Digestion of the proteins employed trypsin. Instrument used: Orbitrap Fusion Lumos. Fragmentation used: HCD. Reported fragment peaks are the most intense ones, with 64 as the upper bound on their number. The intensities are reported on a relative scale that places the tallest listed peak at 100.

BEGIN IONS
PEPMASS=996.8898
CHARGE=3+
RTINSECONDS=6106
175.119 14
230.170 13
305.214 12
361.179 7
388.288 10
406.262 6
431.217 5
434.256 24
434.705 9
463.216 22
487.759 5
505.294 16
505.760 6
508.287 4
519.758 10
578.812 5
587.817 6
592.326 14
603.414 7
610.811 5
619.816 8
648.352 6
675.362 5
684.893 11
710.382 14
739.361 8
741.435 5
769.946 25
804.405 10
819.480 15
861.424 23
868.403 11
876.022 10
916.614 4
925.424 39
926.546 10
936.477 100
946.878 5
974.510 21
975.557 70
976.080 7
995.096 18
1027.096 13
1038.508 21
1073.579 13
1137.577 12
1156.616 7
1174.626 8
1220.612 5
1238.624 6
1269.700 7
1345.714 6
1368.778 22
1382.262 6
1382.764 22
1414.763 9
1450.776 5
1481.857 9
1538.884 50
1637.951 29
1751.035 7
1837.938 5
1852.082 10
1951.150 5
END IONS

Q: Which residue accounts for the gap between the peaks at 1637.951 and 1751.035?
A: Gap 113.084: leucine or isoleucine (L/I), residue mass 113.084.

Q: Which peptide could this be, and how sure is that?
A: (+304.21)-EASM(+15.99)EGIVTIVGLK(+304.21)PETTYAVR, secure, 99%

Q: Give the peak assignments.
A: {"y(8)": 936.477, "parent-CH4SO+++": 975.557, "y(11)": 1538.884, "b(6)": 925.424, "y(12)": 1637.951, "y(11)++": 769.946, "b(1)": 434.256, "b(6)-CH4SO": 861.424, "y(9)": 1368.778, "b(7)": 1038.508, "b(7)-CH4SO": 974.510, "b(2)": 505.294, "y(12)++": 819.480, "b(3)": 592.326, "y(1)": 175.119, "y(6)": 710.382, "b(14)++": 1027.096, "b(8)-CH4SO": 1073.579, "b(8)": 1137.577, "whole tag": 305.214, "b(5)": 868.403, "y(9)++": 684.893, "y(14)": 1852.082, "y(13)++": 876.022, "b(5)-CH4SO": 804.405, "y(14)++": 926.546, "y(10)": 1481.857, "b(9)-CH4SO": 1174.626, "b(4)": 739.361, "y(15)++": 976.080, "y(13)": 1751.035, "internal GLK(+304.21)": 603.414, "y(21)-NH3++": 1269.700, "b(9)": 1238.624, "a(1)": 406.262, "b(4)-CH4SO": 675.362, "b(9)-H2O": 1220.612, "y(10)++": 741.435, "b(11)": 1450.776, "y(15)": 1951.150, "y(4)": 508.287}

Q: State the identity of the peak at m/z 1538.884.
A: At m/z 1538.884: y(11), corresponding to the last 11 residues (GLKPETTYAVR), charge 1+.

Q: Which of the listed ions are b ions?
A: b1, b2, b3, b4, b5, b6, b7, b8, b9, b11 and b14.